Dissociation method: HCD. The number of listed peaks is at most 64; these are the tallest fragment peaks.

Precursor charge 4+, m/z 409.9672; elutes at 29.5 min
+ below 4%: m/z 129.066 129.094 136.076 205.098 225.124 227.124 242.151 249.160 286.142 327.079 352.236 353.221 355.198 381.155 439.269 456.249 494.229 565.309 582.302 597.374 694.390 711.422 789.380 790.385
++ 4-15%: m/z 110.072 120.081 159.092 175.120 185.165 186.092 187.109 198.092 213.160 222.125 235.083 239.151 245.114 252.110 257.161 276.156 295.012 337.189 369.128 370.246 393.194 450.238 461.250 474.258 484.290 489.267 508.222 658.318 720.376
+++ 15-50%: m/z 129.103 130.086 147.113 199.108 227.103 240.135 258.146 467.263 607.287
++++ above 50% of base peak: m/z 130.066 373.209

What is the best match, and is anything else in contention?
KQLNLNHEWTPEK, near certain

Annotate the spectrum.
Imm-H at 110.072, y1-H2O at 129.103, y1-NH3 at 130.086, y1 at 147.113, Imm-W at 159.092, y3(2+) at 187.109, TP internal at 199.108, PE internal at 227.103, b2-H2O at 239.151, b2-NH3 at 240.135, QL internal at 242.151, NH internal at 252.110, b2 at 257.161, y2-H2O at 258.146, y2 at 276.156, b3-H2O at 352.236, b3-NH3 at 353.221, y3-H2O at 355.198, b3 at 370.246, y3 at 373.209, NHE internal at 381.155, y4-H2O at 456.249, b4-NH3 at 467.263, y4 at 474.258, b4 at 484.290, b8(2+) at 489.267, b9(2+) at 582.302, b5 at 597.374, b6-NH3 at 694.390, b6 at 711.422, y6 at 789.380

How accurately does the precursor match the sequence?
Theory gives m/z 409.9665; the error is then +1.7 ppm.

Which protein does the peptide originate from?
Volume-regulated anion channel subunit LRRC8E (LRRC8E, Q6NSJ5), residues 394 to 406.